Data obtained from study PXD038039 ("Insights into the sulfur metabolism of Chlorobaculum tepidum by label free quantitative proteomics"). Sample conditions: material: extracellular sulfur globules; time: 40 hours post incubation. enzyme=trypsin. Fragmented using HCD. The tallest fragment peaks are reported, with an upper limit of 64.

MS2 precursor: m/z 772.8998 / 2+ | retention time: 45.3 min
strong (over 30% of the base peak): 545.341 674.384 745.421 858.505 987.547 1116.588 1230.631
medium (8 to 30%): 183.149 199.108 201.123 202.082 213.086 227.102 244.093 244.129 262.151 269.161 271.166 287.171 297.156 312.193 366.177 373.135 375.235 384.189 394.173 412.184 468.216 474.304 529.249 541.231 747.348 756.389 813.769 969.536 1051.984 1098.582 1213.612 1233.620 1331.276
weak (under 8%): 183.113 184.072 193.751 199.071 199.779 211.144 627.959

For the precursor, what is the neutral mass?
The expression (m/z − 1.00728) × 2 evaluates to 1543.785 Da.

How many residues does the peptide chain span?
Number of residues: 15.

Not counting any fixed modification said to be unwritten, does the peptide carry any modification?
None to report.

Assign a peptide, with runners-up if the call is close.
  GGSLNEEIAEAVLSR (99%)

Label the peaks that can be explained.
745.421 y7, 987.547 y9, 858.505 y8, 1230.631 y11, 545.341 y5, 674.384 y6, 1116.588 y10, 375.235 y3, 244.093 int. NE, 202.082 b3, 541.231 b6-NH3, 373.135 int. NEE, 262.151 y2, 297.156 b4-H2O, 1213.612 y11-NH3, 412.184 b5-NH3, 1098.582 y10-H2O, 474.304 y4, 201.123 int. SL, 969.536 y9-H2O, 184.072 b3-H2O, 183.113 int. SL-H2O

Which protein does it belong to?
Ribosomal RNA small subunit methyltransferase G (rsmG, Q8KAK0), residues 171 to 185.

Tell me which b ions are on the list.
b3.